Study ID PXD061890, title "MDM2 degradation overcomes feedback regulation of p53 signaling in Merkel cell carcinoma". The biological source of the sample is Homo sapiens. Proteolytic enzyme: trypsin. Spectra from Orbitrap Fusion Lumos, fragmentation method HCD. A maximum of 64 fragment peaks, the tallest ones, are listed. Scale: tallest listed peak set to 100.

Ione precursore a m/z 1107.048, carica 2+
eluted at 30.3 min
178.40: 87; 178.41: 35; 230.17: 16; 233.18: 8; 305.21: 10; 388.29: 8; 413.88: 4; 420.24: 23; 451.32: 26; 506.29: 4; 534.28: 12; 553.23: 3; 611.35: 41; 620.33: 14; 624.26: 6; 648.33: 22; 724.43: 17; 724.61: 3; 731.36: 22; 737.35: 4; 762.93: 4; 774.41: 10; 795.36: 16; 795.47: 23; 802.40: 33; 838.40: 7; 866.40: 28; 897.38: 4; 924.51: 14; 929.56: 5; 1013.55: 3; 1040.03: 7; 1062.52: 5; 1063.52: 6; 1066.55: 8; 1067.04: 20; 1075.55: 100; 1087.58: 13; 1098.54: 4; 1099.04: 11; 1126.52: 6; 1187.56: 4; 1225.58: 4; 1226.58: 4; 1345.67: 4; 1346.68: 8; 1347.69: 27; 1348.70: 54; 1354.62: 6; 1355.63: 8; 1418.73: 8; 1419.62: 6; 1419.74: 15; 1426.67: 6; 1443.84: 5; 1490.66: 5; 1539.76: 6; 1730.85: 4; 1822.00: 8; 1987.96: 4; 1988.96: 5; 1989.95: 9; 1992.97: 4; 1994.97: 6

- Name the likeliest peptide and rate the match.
  [+304.2071]-DNNM[+15.9949]APYYEALC[+57.0215]K[+304.2071]
Confidence: 0.99

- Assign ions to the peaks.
  305.21 [intact tag]; 420.24 [b1]; 451.32 [y1]; 506.29 [a2]; 534.28 [b2]; 553.23 [int(PYYE)]; 611.35 [y2]; 620.33 [a3]; 624.26 [int(PYYEA)]; 648.33 [b3]; 724.43 [y3]; 731.36 [b4-CH4SO]; 737.35 [int(PYYEAL)]; 795.36 [b4]; 795.47 [y4]; 802.40 [b5-CH4SO]; 838.40 [a5]; 866.40 [b5]; 924.51 [y5]; 1062.52 [b7-CH4SO]; 1063.52 [b7-CH4SO M+1]; 1087.58 [y6]; 1098.54 [parent-NH3(2+)]; 1126.52 [b7]; 1225.58 [b8-CH4SO]; 1226.58 [b8-CH4SO M+1]; 1347.69 [y8]; 1354.62 [b9-CH4SO]; 1355.63 [b9-CH4SO M+1]; 1418.73 [y9]

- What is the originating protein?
  26S proteasome non-ATPase regulatory subunit 6 (PSMD6, Q15008), residues 47 to 59.

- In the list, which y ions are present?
  y1, y2, y3, y4, y5, y6, y8 and y9.

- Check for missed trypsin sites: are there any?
  It has none.

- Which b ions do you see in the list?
  b1, b2, b3, b4, b5 and b7.